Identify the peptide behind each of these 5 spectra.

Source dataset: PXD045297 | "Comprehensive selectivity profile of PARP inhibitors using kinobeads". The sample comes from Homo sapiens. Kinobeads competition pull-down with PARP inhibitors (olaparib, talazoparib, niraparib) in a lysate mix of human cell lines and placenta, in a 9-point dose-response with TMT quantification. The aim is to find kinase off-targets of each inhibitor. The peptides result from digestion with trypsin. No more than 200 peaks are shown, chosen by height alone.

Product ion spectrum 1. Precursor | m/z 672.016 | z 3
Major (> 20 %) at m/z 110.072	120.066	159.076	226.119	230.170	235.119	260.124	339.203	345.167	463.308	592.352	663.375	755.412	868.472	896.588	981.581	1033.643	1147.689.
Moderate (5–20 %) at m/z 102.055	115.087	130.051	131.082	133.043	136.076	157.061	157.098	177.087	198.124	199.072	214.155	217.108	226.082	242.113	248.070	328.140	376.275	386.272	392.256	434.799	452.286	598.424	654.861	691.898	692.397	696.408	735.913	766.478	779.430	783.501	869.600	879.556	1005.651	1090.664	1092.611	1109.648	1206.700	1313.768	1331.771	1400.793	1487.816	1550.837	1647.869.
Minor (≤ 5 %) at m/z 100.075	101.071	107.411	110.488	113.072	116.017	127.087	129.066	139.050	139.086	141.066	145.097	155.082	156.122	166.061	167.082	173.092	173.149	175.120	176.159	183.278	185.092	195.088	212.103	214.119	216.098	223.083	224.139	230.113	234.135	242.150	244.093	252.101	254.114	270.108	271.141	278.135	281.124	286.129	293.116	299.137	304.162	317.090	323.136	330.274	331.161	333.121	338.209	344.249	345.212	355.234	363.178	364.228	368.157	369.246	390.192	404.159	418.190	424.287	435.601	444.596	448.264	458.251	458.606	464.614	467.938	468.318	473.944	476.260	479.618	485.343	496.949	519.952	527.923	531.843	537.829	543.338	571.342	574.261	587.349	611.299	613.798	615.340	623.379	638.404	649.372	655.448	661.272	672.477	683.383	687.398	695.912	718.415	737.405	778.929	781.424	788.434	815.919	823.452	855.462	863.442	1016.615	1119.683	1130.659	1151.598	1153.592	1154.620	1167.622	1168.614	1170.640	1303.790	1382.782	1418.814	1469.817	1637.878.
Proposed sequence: (+229.16)-RVLGQLHGGPSSC(+57.02)SATGT
Confidence: confident, 99%
Other possibilities: n/a
Modifications: a TMT 6/10/11-plex tag on the N-terminus and carbamidomethylation on C13 | Organism: Achromobacter lyticus | Termini: one end was not made by the enzyme
Peak labels:
159.076: y2-18
110.072: Imm-H
1147.689: b9
260.124: y3-18
230.170: whole tag
896.588: b6
1033.643: b7
120.066: y1
1090.664: b8
177.087: y2
783.501: b5
133.043: Imm-C(cam)
1005.651: a7
1313.768: b11-18
1647.869: b14-18
242.113: internal GPS
766.478: b5-17
1400.793: b12-18
102.055: y1-18
598.424: b3
386.272: b1
1331.771: b11
392.256: b5^2+
879.556: b6-17
331.161: y4-18
101.071: Imm-Q
655.448: b4
1418.814: b12
212.103: internal GGP
278.135: y3
299.137: internal GGPS
468.318: b2-17
1130.659: b9-17
485.343: b2
418.190: y5-18
1016.615: b7-17
230.113: internal ATG

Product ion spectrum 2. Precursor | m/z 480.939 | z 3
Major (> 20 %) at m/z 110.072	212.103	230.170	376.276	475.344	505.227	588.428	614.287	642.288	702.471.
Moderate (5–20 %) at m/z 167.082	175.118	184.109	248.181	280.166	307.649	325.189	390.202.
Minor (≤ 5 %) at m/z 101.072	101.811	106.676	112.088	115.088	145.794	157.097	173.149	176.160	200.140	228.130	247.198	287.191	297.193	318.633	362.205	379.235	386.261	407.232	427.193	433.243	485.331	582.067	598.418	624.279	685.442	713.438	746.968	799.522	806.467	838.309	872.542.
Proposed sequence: (+229.16)-C(+57.02)DHPNIVK(+229.16)
Confidence: confident, 99%
Other possibilities: n/a
Modifications: a TMT 6/10/11-plex tag on the N-terminus, carbamidomethylation on C1 and a TMT 6/10/11-plex tag on K8 | Organism: Homo sapiens | Termini: one end was not made by the enzyme
Peak labels:
505.227: b2
376.276: y1
212.103: internal PN
475.344: y2
642.288: b3
230.170: whole tag
110.072: Imm-H
614.287: a3
588.428: y3
702.471: y4
184.109: internal PN-28
325.189: internal PNI
390.202: b1
624.279: b3-18
427.193: b5^2+
685.442: y4-17
362.205: a1
799.522: y5

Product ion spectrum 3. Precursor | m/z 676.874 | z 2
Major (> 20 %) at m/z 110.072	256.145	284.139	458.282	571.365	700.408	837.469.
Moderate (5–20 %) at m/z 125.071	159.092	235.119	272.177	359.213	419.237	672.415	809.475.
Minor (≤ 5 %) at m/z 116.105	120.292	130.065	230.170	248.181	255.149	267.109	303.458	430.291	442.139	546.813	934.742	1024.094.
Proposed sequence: (+229.16)-EVLEHPWIT
Confidence: confident, 98%
Other possibilities: n/a
Modifications: a TMT 6/10/11-plex tag on the N-terminus | Organism: Homo sapiens | Termini: one end was not made by the enzyme
Peak labels:
700.408: b4
110.072: Imm-H
284.139: internal PW
256.145: internal PW-28
837.469: b5
571.365: b3
458.282: b2
672.415: a4
359.213: b1
809.475: a5
235.119: internal HP
159.092: Imm-W
230.170: whole tag
267.109: internal EH
430.291: a2

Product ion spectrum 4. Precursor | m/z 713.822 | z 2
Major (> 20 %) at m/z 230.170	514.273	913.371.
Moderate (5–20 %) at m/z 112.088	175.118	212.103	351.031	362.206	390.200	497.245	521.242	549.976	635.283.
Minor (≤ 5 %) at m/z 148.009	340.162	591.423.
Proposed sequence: (+229.16)-C(+57.02)MNYDPNQR
Confidence: confident, 99%
Other possibilities: n/a
Modifications: a TMT 6/10/11-plex tag on the N-terminus and carbamidomethylation on C1 | Organism: Homo sapiens
Peak labels:
514.273: y4
913.371: b5
230.170: whole tag
390.200: b1
497.245: y4-17
635.283: b3
362.206: a1
212.103: internal PN
521.242: b2
112.088: Imm-R-17
175.118: y1
340.162: internal PNQ

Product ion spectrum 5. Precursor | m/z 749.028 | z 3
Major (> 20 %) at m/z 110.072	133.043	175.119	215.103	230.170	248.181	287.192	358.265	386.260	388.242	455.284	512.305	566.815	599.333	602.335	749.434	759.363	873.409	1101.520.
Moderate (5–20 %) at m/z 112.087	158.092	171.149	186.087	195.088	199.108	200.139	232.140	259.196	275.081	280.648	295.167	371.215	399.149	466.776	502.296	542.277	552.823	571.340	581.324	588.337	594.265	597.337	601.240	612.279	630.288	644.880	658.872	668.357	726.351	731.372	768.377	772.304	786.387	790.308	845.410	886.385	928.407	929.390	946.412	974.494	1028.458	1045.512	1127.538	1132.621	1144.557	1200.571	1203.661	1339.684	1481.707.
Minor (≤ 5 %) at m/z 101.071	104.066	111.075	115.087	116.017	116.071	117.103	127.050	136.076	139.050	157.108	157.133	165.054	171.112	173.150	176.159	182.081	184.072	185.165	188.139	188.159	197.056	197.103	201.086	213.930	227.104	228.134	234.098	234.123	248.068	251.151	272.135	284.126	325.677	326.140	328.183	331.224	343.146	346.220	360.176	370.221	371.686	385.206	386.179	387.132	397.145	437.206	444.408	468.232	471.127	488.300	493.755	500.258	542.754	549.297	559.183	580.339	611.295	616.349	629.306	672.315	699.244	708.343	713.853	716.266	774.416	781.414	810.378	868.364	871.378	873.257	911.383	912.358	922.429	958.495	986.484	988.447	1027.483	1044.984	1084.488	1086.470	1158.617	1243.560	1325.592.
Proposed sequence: (+229.16)-GVS(-18.01)GSC(+57.02)NIDVVC(+57.02)PEGDGRR
Confidence: fairly confident, 85%
Other possibilities: (+229.16)-GVSGS(-18.01)C(+57.02)NIDVVC(+57.02)PEGDGRR (doubtful, 5%)
Modifications: a TMT 6/10/11-plex tag on the N-terminus, dehydration on S3, carbamidomethylation on C6 and carbamidomethylation on C12 | Organism: Achromobacter lyticus
Peak labels, taking the likeliest candidate:
386.260: b2
175.119: y1
388.242: y3
358.265: a2
873.409: b7
287.192: b1
1101.520: b9
230.170: whole tag
215.103: internal DV
133.043: Imm-C(cam)
599.333: b5
759.363: b6
455.284: b3
512.305: b4
371.215: y3-17
929.390: y8-17
768.377: y7-18
112.087: Imm-R-17
1144.557: y10
542.277: y5-18
1028.458: y9-17
928.407: y8-18
845.410: a7
731.372: a6
280.648: y5^2+
786.387: y7
630.288: y11^2+
199.108: internal PE-28
946.412: y8
275.081: internal C(+57.02)N
581.324: b5-18
1200.571: b10
1127.538: y10-17
158.092: y1-17
200.139: internal NI-28
399.149: internal PEGD
571.340: a5
259.196: a1
986.484: b8
228.134: internal NI
1027.483: y9-18
958.495: a8
672.315: y6-17
272.135: y5-17^2+
1084.488: b9-17
387.132: internal C(+57.02)PE
386.179: internal GDGR
248.068: internal SC(+57.02)
227.104: internal PE
284.126: internal PEG
157.108: y1-18
331.224: y2
127.050: internal S(-18.01)G